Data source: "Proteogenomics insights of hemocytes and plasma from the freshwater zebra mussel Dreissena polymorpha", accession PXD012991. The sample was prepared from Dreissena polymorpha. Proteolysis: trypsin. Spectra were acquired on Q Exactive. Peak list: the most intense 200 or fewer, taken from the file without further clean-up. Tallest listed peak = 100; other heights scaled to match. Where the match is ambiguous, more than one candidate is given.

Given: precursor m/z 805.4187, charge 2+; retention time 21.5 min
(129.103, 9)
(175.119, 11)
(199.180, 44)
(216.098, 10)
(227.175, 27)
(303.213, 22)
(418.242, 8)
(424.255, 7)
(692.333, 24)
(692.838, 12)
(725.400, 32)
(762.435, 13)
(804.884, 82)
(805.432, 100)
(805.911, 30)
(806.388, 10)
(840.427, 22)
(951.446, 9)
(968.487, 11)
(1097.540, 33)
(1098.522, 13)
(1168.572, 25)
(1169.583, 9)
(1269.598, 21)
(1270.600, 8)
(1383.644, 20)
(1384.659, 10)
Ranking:
1. LINTAEQDGHIDRK | 0.99
Elemental formula: C67H112N22O24
Mass error: +0.5 ppm
Explained intensity: 58%
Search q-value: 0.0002
Residues whose order the peaks leave open: G9-I11, R13-K14
Peak identities: y2 (303.213) | y3 (418.242) | y6 (725.400) | y7 (840.427) | y8 (968.487) | y9 (1097.540) | y10 (1168.572) | y11 (1269.598) | y12 (1383.644) | y12^2 (692.333) | b2 (227.175) | y1-H2O (129.103) | y8-NH3 (951.446) | b4-H2O (424.255) | a2 (199.180) | int NT (216.098) | y12^2 M+1 (692.838) | y10 M+1 (1169.583) | y11 M+1 (1270.600) | y12 M+1 (1384.659)